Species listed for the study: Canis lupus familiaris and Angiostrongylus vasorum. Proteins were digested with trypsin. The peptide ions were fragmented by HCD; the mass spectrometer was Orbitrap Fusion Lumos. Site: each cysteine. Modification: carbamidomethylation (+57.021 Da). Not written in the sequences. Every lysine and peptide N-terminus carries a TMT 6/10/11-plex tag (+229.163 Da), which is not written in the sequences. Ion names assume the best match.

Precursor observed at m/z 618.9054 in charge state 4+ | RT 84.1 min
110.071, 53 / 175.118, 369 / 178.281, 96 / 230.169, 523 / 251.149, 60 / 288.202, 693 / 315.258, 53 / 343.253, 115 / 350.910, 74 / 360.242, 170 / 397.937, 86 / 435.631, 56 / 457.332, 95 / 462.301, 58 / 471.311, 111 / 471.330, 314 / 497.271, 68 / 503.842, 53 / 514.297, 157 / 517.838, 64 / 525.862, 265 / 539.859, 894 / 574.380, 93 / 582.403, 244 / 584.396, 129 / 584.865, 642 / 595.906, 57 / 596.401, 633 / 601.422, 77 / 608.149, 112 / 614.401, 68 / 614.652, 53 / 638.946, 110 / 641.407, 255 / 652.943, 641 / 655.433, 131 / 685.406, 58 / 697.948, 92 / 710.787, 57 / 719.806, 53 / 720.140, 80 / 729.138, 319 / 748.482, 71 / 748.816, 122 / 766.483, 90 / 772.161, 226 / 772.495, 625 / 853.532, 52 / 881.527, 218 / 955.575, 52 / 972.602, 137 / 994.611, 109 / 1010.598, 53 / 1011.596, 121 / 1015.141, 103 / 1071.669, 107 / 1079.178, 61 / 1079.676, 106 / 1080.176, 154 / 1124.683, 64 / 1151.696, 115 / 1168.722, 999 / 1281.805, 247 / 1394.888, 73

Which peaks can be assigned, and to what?
  175.118 y(1) +R
  288.202 y(2) +I
  514.297 y(4) +PE
  972.602 y(6) +TK
  1071.669 y(7) +V
  1168.722 y(8) +P
  584.865 y(8)²⁺
  1281.805 y(9) +L
  641.407 y(9)²⁺
  1394.888 y(10) +L
  697.948 y(10)²⁺
  766.483 y(11)²⁺ +H
  710.787 y(14)³⁺ +QIK
  343.253 b(1) +L
  471.311 b(2) +Q
  584.396 b(3) +I
  471.330 b(4)²⁺ +K
  539.859 b(5)²⁺ +H
  360.242 b(5)³⁺
  596.401 b(6)²⁺ +L
  397.937 b(6)³⁺
  652.943 b(7)²⁺ +L
  435.631 b(7)³⁺
  729.138 b(13)³⁺
  497.271 y(4)-NH3
  955.575 y(6)-NH3
  1151.696 y(8)-NH3
  315.258 a(1)
  614.401 precursor-H2O⁴⁺
  614.652 precursor-NH3⁴⁺
  251.149 int. HL
  655.433 int. PVTK
  685.406 int. TKPE
  881.527 int. PVTKPE
  110.071 imm H
  230.169 whole tag

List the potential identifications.
LQIKHLLPVTKPEIR - 0.99

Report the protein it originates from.
Complement C5 (C5, A0A8I3NVC1, Canis lupus), residues 751 to 765 (other genes whose proteins hold it: 1).

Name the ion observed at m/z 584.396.
That's b(3) at m/z 584.396, in other words the first 3 residues (LQI), charge 1+.

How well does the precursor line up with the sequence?
The m/z calculates to 618.9054, so the error is 0.0 ppm.